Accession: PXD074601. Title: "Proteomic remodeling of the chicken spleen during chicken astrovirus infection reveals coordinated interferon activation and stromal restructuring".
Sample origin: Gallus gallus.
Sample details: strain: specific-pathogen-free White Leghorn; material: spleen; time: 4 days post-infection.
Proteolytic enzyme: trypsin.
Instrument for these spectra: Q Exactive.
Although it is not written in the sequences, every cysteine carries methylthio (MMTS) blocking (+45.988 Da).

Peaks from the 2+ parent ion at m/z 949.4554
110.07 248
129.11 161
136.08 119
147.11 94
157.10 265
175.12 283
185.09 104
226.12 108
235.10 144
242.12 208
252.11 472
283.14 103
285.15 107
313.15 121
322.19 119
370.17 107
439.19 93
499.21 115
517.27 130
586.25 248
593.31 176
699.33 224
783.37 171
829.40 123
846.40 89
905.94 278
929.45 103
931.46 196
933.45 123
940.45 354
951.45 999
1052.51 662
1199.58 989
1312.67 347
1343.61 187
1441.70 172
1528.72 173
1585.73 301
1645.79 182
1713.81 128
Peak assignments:
951.45	y(8)
1199.58	y(10)
1052.51	y(9)
940.45	p-H2O++
1312.67	y(11)
1585.73	y(14)
175.12	y(1)
905.94	y(17)++
157.10	a(2)
110.07	imm(H)
586.25	b(7)
699.33	b(8)
242.12	b(3)
1528.72	y(13)
1441.70	y(12)
783.37	y(6)
129.11	imm(R)
517.27	y(4)
1713.81	y(16)
933.45	y(8)-H2O
313.15	b(4)
499.21	int. PGAGSE
226.12	int. PGA
370.17	b(5)
285.15	a(4)
185.09	b(2)
283.14	int. PGAG
929.45	b(10)-H2O
439.19	b(6)-H2O
846.40	b(9)
Putative peptide: SPGAGSEIFTPAHEENVR 0.99
Modifications: none
Calculated mass: 1896.8966 Da
Mass error: -0.2 ppm
Intensity explained: 81%
Backbone bonds with an ion: 13 of 17
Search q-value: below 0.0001
Protein match: Mapk-regulated corepressor-interacting protein 1 (MCRIP1, Q5ZIU1)
Protein's organism: Gallus gallus
Measured neutral mass: 1896.896 Da